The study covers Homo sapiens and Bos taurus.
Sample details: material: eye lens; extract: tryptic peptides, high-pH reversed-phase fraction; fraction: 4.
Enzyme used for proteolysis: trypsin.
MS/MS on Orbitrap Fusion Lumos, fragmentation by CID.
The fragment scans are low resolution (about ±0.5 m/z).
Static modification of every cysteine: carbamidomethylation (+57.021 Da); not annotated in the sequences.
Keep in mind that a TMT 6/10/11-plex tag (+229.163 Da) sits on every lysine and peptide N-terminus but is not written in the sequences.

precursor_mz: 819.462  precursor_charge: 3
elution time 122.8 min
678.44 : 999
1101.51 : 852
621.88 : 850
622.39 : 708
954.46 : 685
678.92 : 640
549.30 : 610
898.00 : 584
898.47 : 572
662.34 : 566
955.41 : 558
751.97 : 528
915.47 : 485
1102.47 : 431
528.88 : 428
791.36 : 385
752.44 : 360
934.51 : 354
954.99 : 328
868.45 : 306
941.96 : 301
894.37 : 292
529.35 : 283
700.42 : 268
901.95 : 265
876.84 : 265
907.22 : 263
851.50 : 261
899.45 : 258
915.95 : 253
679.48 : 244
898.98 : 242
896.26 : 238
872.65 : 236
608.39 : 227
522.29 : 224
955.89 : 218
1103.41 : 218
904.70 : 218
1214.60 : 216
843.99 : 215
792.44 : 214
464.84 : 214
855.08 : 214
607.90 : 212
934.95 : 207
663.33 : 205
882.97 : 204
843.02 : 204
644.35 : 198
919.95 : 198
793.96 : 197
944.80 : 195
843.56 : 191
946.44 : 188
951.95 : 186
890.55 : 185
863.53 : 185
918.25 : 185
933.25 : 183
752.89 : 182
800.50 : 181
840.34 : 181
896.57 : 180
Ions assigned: 549.30: y4, 662.34: y5 +L, 791.36: y6 +E, 954.46: y7 +Y, 1101.51: y8 +F, 1214.60: y9 +I, 607.90: y9++, 464.84: b4++, 528.88: b6++ +GA, 621.88: b7++ +W, 678.44: b8++ +I, 751.97: b9++ +F, 898.00: b11++ +YE, 954.99: b12++ +L, 644.35: y5-H2O, 663.33: y5 iso1, 792.44: y6 iso1, 1102.47: y8 iso1
Candidate sequences: {"KVLEGAWIFYELPNYR": "high"}
Modifications: only the fixed ones
Elemental formula: C113[13C]8H180N24[15N]2O28
Calculated monoisotopic mass: 2455.3669 Da
Organism: Bos taurus
Neutral mass: 2455.364 Da
Order not shown by the fragments: K1-E4, G5-A6, P13-R16